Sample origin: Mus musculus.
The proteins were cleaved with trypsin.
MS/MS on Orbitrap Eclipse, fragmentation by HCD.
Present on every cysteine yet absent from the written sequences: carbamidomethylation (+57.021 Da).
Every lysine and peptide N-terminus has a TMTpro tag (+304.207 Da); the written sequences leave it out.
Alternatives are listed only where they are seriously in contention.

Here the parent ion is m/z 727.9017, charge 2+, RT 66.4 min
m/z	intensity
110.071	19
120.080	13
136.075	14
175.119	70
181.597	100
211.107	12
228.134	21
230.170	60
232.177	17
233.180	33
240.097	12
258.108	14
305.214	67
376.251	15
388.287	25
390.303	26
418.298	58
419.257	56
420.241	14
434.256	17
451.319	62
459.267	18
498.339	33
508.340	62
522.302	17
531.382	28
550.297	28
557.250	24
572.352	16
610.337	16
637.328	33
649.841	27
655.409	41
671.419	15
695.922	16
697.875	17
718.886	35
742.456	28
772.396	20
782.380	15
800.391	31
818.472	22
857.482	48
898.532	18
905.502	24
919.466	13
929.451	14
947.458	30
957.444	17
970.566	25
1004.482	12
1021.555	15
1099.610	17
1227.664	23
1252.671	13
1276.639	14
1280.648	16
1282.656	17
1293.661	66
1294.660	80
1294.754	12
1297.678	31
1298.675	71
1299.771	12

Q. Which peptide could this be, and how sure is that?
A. NMSYFGK - 99%

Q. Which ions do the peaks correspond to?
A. imm. F 120.080, imm. Y 136.075, tag ion 305.214, b1 419.257, y1 451.319, y2 508.340, a2 522.302, b2 550.297, b3 637.328, y3 655.409, a4 772.396, b4-H2O 782.380, b4 800.391, y4 818.472, y5 905.502, a5 919.466, b5-H2O 929.451, b5 947.458, b6 1004.482

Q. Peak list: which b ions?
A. b1, b2, b3, b4, b5 and b6.

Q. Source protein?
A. Sarcosine dehydrogenase, mitochondrial (Sardh, Q99LB7), residues 573 to 579.